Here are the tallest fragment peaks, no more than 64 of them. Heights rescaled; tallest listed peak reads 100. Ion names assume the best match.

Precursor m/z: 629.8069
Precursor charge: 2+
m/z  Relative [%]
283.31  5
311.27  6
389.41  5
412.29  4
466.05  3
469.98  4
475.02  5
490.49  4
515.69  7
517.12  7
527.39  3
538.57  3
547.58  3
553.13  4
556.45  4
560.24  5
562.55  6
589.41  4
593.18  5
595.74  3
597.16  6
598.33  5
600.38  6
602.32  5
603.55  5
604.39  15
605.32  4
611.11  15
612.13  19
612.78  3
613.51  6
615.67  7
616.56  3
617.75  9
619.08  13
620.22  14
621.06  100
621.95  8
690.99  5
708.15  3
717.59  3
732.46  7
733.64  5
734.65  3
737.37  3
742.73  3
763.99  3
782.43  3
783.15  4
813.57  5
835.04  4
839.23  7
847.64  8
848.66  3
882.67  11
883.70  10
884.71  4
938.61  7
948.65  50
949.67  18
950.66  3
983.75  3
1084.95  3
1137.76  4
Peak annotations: y3 389.41; y5 604.39; y6 732.46; y7 847.64; y8 948.65; b2 311.27; b3 412.29; b4 527.39; a2 283.31; prec-H2O++ 621.06; y5 iso1 605.32; y7 iso1 848.66; y8 iso1 949.67
Top hit: FYTDQSQLTR (very strong)
Modifications: none; Monoisotopic mass: 1257.5990 Da; Mass error: +0.2 ppm; Explained intensity: 44%; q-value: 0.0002; Organism: Selaginella moellendorffii; Observed mass: 1257.599 Da; Order taken from the database: F1-Y2, S6-Q7, L8-R10

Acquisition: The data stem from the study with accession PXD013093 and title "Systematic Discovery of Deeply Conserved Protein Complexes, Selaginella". Biological source: Selaginella moellendorffii. Enzyme used for proteolysis: trypsin. Spectra from Orbitrap Fusion Lumos. Fragment masses are of low resolution, good to about 0.5 m/z.